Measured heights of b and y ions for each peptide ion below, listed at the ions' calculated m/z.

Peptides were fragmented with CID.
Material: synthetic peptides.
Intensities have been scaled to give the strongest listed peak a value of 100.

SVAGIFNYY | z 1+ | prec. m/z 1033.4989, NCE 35
1) (315.166, 1) <b4>
2) (345.145, 5) <y2>
3) (428.250, 5) <b5>
4) (459.187, 2) <y3>
5) (575.319, 9) <b6>
6) (606.256, 23) <y4>
7) (689.362, 11) <b7>
8) (719.340, 3) <y5>
9) (776.361, 9) <y6>
10) (847.398, 53) <y7>
11) (852.425, 100) <b8>
12) (946.467, 1) <y8>

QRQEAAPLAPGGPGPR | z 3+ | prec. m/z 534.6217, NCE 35
1) (165.100, 1) <y3++>
2) (175.119, 2) <y1>
3) (207.116, 1) <b3++>
4) (242.137, 1) <y5++>
5) (270.648, 1) <y6++>
6) (271.638, 1) <b4++>
7) (272.172, 2) <y2>
8) (285.167, 1) <b2>
9) (307.156, 2) <b5++>
10) (319.174, 32) <y7++>
11) (329.193, 1) <y3>
12) (342.675, 5) <b6++>
13) (354.693, 7) <y8++>
14) (391.201, 6) <b7++>
15) (411.235, 2) <y9++>
16) (413.226, 2) <b3>
17) (426.246, 5) <y4>
18) (447.743, 19) <b8++>
19) (459.761, 38) <y10++>
20) (483.262, 100) <b9++>
21) (483.267, 100) <y5>
22) (495.280, 9) <y11++>
23) (540.289, 5) <y6>
24) (542.268, 2) <b4>
25) (560.299, 4) <b11++>
26) (588.810, 3) <b12++>
27) (595.320, 5) <y13++>
28) (613.305, 4) <b5>
29) (637.336, 70) <b13++>
30) (637.342, 70) <y7>
31) (659.349, 4) <y14++>
32) (665.847, 3) <b14++>
33) (684.342, 22) <b6>
34) (708.379, 11) <y8>
35) (714.373, 2) <b15++>
36) (737.400, 4) <y15++>
37) (781.395, 1) <b7>
38) (821.463, 3) <y9>
39) (894.479, 3) <b8>
40) (918.516, 6) <y10>
41) (965.516, 13) <b9>
42) (989.553, 1) <y11>
43) (1119.591, 1) <b11>

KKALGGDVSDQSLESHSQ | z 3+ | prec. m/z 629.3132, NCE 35
1) (186.087, 1) <y3++>
2) (221.163, 1) <b4++>
3) (234.108, 9) <y2>
4) (257.197, 5) <b2>
5) (278.184, 1) <b6++>
6) (294.125, 4) <y5++>
7) (328.234, 3) <b3>
8) (335.698, 5) <b7++>
9) (350.667, 2) <y6++>
10) (371.167, 12) <y3>
11) (385.232, 8) <b8++>
12) (394.183, 2) <y7++>
13) (428.748, 10) <b9++>
14) (441.318, 11) <b4>
15) (458.199, 38) <y4>
16) (458.212, 38) <y8++>
17) (486.261, 38) <b10++>
18) (498.340, 8) <b5>
19) (515.725, 8) <y9++>
20) (550.291, 55) <b11++>
21) (555.361, 28) <b6>
22) (559.241, 11) <y10++>
23) (587.242, 71) <y5>
24) (593.807, 40) <b12++>
25) (608.776, 37) <y11++>
26) (650.349, 30) <b13++>
27) (666.289, 3) <y12++>
28) (670.388, 28) <b7>
29) (694.800, 4) <y13++>
30) (700.326, 47) <y6>
31) (714.870, 44) <b14++>
32) (723.311, 6) <y14++>
33) (758.386, 11) <b15++>
34) (769.457, 31) <b8>
35) (779.853, 7) <y15++>
36) (787.358, 62) <y7>
37) (815.371, 11) <y16++>
38) (826.916, 24) <b16++>
39) (856.489, 14) <b9>
40) (870.432, 100) <b17++>
41) (879.419, 27) <y17++>
42) (915.417, 16) <y8>
43) (971.516, 15) <b10>
44) (1030.444, 9) <y9>
45) (1099.574, 5) <b11>
46) (1117.476, 6) <y10>
47) (1186.606, 2) <b12>
48) (1216.544, 1) <y11>
49) (1299.690, 1) <b13>
50) (1331.571, 1) <y12>
51) (1428.733, 1) <b14>
52) (1445.614, 1) <y14>
53) (1515.765, 1) <b15>
54) (1629.735, 1) <y16>